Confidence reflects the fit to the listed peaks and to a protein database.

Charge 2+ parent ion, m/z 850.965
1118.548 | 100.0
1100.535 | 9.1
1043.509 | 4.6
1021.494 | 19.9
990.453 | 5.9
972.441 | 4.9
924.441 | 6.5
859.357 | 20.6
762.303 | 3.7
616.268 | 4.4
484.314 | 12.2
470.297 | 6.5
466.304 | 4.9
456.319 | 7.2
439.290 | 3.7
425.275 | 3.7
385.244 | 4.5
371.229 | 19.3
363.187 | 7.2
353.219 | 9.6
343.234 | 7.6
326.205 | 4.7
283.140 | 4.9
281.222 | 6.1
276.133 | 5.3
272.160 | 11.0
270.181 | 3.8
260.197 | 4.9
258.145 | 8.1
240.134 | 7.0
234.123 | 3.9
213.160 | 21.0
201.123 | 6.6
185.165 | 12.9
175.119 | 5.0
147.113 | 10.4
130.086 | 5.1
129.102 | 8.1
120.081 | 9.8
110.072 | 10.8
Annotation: {"129.102": "y1-18", "130.086": "y1-17", "147.113": "y1", "185.165": "a2", "201.123": "int VT", "213.160": "b2", "240.134": "int VTG-18", "258.145": "int VTG", "260.197": "y2", "272.160": "int TGL", "371.229": "int LVTG", "470.297": "b5", "924.441": "y8", "1021.494": "y9", "1100.535": "y10-18", "1118.548": "y10"}
Leading candidate: VLVTGLPPSGSW(kyn)QDLK
Certainty: 35%
Other contenders: n/a

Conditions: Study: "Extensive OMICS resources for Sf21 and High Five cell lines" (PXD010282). The study's record names Spodoptera frugiperda and Trichoplusia ni. Experimental condition: strain: Sf21; material: cells; extract: tryptic peptides, high pH reversed-phase prefractionated; method: MaxQuant Andromeda peak list, HCD FTMS. Enzymatic digestion was performed using trypsin. Note that fragments of known charge are reported as if singly charged.